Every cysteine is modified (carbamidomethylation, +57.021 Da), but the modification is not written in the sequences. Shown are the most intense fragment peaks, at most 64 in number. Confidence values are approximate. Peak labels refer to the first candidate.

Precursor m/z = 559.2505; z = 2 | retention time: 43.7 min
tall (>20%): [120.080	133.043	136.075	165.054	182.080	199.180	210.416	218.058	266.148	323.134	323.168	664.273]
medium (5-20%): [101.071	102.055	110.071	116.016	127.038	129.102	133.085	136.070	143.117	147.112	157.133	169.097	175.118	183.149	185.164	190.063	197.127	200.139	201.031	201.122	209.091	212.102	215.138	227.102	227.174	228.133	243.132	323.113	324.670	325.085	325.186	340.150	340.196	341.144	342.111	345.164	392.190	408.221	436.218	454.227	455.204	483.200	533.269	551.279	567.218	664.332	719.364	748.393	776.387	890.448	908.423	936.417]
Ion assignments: 136.075: imm Y; 323.134: b3-H2O; 182.080: y1; 664.273: y6; 133.043: imm C(cam); 266.148: int PPA; 323.168: int PPAG; 218.058: int GC; 454.227: b4; 748.393: a8; 776.387: b8; 483.200: int PPAGC; 567.218: y5; 342.111: y2; 551.279: b5; 908.423: a9; 436.218: b4-H2O; 102.055: a1; 719.364: b7; 212.102: int PN; 227.102: b2; 209.091: b2-H2O; 936.417: b9; 190.063: int GC-CO; 341.144: b3; 169.097: int PA; 228.133: int NL; 200.139: int NL-CO; 325.186: int PNL; 533.269: b5-H2O
Likeliest peptide: EPNLPPAGCY (99%)
PTMs: only the fixed ones
Elemental formula: C49H72N12O16S
Explained intensity: 65%
Termini: one end was not made by the enzyme
Residues the ladder does not order: E1-P2, P6-A7

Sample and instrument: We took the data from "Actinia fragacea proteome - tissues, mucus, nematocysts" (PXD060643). Species: Actinia fragacea. Enzyme used for proteolysis: trypsin. MS2 spectra: HCD, acquired on Q Exactive HF.